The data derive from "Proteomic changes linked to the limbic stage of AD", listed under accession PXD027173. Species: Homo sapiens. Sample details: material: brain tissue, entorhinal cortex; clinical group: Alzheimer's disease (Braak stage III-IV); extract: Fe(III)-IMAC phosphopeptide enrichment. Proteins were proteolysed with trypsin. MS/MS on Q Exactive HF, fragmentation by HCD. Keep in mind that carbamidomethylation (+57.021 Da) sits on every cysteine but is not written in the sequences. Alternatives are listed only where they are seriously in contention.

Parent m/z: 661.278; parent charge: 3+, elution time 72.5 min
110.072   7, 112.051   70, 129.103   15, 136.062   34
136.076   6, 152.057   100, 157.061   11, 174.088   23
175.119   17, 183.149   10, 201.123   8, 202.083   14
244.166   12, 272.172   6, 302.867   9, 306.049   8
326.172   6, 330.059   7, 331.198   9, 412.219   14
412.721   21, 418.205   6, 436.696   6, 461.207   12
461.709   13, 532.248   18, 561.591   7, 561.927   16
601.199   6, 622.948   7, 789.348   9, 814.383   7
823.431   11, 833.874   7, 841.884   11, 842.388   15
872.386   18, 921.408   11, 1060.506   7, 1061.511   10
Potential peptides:
  NSPLDEENLT[Phospho]QENQDR 90%
Modifications: phosphorylation on T10 | Protein match: Alpha-1-antichymotrypsin (SERPINA3, P01011) | Measured neutral mass: 1980.812 Da | Order taken from the database: N1-S2, P3-L4, D5-T10, Q11-E12, Q14-D15
Marked peaks: a2 (174.088); y4 (532.248); y7-H3PO4 (872.386); y1 (175.119); y14-H3PO4(2+)+i (842.388); b2 (202.083); b4 (412.219); y14-H3PO4(2+) (841.884); y6 (789.348); PLD internal (326.172); y7-H3PO4(2+) (436.696); y3 (418.205)